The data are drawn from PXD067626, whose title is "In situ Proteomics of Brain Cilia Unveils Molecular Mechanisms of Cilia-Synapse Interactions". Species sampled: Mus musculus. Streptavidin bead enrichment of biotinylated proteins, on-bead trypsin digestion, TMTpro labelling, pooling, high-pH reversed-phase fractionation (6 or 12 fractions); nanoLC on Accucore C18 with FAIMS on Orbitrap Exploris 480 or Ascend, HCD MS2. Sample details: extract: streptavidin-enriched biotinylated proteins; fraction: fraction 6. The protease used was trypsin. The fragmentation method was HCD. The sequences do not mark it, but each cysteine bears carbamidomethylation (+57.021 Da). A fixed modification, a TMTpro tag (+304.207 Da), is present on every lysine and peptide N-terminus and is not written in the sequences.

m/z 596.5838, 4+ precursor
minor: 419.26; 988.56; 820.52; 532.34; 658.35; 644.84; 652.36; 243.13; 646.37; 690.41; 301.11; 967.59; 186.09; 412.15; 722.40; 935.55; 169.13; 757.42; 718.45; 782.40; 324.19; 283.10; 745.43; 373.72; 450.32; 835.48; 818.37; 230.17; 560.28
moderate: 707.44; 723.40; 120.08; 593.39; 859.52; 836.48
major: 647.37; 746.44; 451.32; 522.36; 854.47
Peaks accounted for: y1 +K at 451.32, y2 +A at 522.36, y3 +A at 593.39, y4 +N at 707.44, y5 +I at 820.52, y6 +F at 967.59, b1 +N at 419.26, b2 +I at 532.34, b3 +D at 647.37, b4 +V at 746.44, b5 +L at 859.52, b6 +E at 988.56, y4-NH3 at 690.41, int. NA at 186.09, int. LE at 243.13, int. EGN-H2O at 283.10, int. EGN at 301.11, F immonium at 120.08
Peptide candidates:
- NIDVLEGNEQFINAAK, near certain
Modified residues: only the fixed ones
Precursor error: +0.9 ppm
Matched intensity: 72%
Bond coverage: 12 of 15
Source protein: Trypsin (P00761)
Termini: one end was not made by the enzyme
Order not shown by the fragments: G7-Q10